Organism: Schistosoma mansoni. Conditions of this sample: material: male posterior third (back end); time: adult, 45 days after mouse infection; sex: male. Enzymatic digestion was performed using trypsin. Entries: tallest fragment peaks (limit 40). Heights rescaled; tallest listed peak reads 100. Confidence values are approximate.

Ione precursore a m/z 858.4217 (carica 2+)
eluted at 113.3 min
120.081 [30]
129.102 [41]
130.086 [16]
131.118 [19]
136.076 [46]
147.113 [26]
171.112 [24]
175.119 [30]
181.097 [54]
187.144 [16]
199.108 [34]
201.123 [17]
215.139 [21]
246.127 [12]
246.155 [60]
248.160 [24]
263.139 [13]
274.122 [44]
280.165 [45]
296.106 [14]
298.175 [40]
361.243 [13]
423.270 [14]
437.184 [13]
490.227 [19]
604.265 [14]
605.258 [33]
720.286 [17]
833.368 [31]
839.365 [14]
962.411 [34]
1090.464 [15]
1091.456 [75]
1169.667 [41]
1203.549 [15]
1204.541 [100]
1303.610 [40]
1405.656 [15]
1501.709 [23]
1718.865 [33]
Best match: ITPTVIEEIDDEN[Deamidated]AR
Posterior probability: 0.98
Mods: deamidation on N13
Molecular formula: C72H118N18O30
Calculated mass: 1714.8261 Da
Cleavages seen: 11 of 14
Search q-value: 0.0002
From protein: Tetraspanin (G4VS95)
Organism: Schistosoma mansoni
Order taken from the database: I1-T2, P3-T4, E12-N13
Interpreted peaks: 1204.541 y10, 1091.456 y9, 246.155 y2, 181.097 internal TP-H2O, 280.165 internal PTV-H2O, 298.175 internal PTV, 1303.610 y11, 199.108 internal TP, 962.411 y8, 605.258 y5, 833.368 y7, 175.119 y1, 171.112 internal TP-CO, 1501.709 y13, 215.139 b2, 490.227 y4, 201.123 internal TV, 720.286 y6, 187.144 a2